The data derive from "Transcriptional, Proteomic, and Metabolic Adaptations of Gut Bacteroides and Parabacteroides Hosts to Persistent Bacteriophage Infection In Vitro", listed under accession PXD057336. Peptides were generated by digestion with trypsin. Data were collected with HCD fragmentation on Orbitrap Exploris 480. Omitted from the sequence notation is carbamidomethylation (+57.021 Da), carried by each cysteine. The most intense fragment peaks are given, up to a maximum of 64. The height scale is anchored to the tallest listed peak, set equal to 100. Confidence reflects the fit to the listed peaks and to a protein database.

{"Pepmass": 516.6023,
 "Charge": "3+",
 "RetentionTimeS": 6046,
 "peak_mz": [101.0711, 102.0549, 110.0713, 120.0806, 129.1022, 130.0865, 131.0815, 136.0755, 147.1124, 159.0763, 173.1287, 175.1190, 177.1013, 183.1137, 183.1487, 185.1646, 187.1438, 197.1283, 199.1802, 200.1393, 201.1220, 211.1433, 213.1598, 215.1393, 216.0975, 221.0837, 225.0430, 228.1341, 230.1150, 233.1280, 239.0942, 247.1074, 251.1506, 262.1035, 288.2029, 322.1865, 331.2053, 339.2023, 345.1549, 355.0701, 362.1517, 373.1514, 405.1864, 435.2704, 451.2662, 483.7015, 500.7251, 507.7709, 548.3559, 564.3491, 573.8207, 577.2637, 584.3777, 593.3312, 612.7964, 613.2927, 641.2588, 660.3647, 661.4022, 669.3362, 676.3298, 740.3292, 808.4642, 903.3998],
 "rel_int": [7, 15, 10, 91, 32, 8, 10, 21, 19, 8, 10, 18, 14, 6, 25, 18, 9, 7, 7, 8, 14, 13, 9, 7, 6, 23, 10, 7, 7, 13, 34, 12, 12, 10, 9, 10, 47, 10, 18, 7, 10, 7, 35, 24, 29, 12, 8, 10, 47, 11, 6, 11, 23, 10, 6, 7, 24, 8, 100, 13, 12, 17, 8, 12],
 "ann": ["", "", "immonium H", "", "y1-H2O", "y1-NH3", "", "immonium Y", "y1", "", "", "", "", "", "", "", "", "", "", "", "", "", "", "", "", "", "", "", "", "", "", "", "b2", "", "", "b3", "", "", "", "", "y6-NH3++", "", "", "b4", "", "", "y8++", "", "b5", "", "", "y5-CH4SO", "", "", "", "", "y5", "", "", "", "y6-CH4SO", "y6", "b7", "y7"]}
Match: HLALLPYVTDM(ox)MK
Estimated probability: 0.50
Runners-up: HLALLPYVTDMM(ox)K (prob. 0.50)
Neutral mass: 1546.785 Da